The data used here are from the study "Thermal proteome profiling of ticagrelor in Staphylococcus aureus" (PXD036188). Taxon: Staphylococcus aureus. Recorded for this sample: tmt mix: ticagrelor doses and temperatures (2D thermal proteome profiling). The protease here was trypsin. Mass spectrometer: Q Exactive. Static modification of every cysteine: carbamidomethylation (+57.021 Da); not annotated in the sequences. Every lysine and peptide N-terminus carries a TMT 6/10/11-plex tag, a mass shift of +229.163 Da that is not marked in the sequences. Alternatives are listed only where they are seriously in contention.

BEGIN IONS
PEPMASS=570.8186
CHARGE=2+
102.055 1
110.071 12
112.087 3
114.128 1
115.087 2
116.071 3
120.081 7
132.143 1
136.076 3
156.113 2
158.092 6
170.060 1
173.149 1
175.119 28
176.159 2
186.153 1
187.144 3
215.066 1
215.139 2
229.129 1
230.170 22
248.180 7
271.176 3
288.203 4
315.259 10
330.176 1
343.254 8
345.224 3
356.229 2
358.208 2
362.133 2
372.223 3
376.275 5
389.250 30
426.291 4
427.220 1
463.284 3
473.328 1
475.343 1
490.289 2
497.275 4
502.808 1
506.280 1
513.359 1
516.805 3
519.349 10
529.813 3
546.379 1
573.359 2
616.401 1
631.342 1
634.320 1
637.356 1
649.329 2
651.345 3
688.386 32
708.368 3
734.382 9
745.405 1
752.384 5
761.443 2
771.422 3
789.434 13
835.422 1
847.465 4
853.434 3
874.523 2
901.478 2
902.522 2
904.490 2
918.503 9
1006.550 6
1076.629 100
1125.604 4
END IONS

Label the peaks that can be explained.
y1 at 175.12 | y2 at 288.20 | y3 at 389.25 | y5 at 651.35 | b1 at 343.25 | b2 at 490.29 | b3 at 637.36 | b4 at 752.38 | b5 at 853.43 | y1-NH3 at 158.09 | y2-NH3 at 271.18 | y3-NH3 at 372.22 | y5-NH3 at 634.32 | y6-CH4SO at 734.38 | b2-CH4SO at 426.29 | b3-CH4SO at 573.36 | b4-CH4SO at 688.39 | b5-CH4SO at 789.43 | b5-H2O at 835.42 | b6-CH4SO at 902.52 | a1 at 315.26 | immonium R-NH3 at 112.09 | immonium F at 120.08 | tag ion at 230.17

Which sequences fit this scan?
LM[Oxidation]FDTLR (99%)

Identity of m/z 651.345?
Peak at m/z 651.345, assigned y5: the last 5 residues (FDTLR), charge 1+.

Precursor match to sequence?
Compared with the calculated m/z (570.8179), the error amounts to +1.3 ppm.

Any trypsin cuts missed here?
No, none.